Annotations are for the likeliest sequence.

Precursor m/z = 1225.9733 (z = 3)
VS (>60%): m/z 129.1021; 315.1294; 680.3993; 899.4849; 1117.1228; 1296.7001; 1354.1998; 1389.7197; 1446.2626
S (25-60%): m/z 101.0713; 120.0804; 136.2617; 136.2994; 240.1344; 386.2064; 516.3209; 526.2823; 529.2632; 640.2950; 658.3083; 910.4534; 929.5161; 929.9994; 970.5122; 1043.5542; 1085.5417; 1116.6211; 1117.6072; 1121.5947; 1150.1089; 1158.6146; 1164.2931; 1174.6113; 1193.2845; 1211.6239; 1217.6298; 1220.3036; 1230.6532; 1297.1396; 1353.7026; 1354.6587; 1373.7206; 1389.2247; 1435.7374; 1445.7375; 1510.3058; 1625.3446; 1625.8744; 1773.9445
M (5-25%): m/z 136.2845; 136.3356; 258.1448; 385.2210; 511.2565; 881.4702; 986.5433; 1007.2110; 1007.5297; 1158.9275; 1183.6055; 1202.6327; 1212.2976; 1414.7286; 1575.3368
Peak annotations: y4 516.3209; y16++ 929.5161; y19++ +FNL 1116.6211; y21++ +LD 1230.6532; y23++ +DM 1353.7026; y24++ +A 1389.2247; y25++ +L 1445.7375; b3 +ADQ 315.1294; b5 +IT 529.2632; b6 +E 658.3083; b8 +KL 899.4849; b9 +A 970.5122; b10 +D 1085.5417; y1-H2O 129.1021; y2-NH3 258.1448; y3-H2O 385.2210; y3-NH3 386.2064; b5-H2O 511.2565; b6-H2O 640.2950; b8-H2O 881.4702; precursor-NH3+++ 1220.3036; Imm-Q 101.0713; Imm-F 120.0804; y19++ isotope 1117.1228; y23++ isotope 1354.1998; y24++ isotope 1389.7197
Top hit: ADQITEKLADMLDFNLPEAVVEREVYGILQQK
Assignment confidence: 90%
Other contenders: none found
Mods: none
Formula: C163H263N41O53S
Calculated monoisotopic mass: 3674.8866 Da
Bonds covered: 11 of 31
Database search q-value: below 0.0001
Organism: Akkermansia muciniphila
Precursor neutral mass: 3674.898 Da

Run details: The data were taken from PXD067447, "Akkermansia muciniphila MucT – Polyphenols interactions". The sample was obtained from Akkermansia muciniphila ATCC BAA-835. Sample conditions: strain: MucT (ATCC BAA-835); material: cells; medium: basal medium; treatment: vehicle control; time: 21 h. The peptides come from proteins digested with trypsin. MS/MS on Orbitrap Exploris 480, fragmentation by HCD.